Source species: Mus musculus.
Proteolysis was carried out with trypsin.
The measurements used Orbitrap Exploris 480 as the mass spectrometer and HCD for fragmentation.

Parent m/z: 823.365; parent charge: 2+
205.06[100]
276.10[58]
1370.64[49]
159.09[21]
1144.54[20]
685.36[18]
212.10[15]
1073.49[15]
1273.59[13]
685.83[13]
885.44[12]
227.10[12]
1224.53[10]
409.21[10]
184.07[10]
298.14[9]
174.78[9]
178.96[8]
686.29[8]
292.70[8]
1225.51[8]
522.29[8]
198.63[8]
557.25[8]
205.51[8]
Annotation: b2 205.06; b3 276.10; y12 1370.64; y10 1144.54; y5 685.36; b3-CH4SO 212.10; y9 1073.49; y11 1273.59; y12(2+) 685.83; y7 885.44; int PE 227.10; y3 409.21; int APE 298.14; y4 522.29
Assignment: M(ox)GAPEAGMAEYLFDK, probability 99%
Modified residues: oxidation on M1; Calculated mass: 1644.7164 Da; Backbone bonds with an ion: 9 of 14; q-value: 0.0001; Source protein: Ferritin heavy chain (Fth1, P09528); Species: Mus musculus; Order taken from the database: M1-G2, G7-M8, A9-E10, F13-K15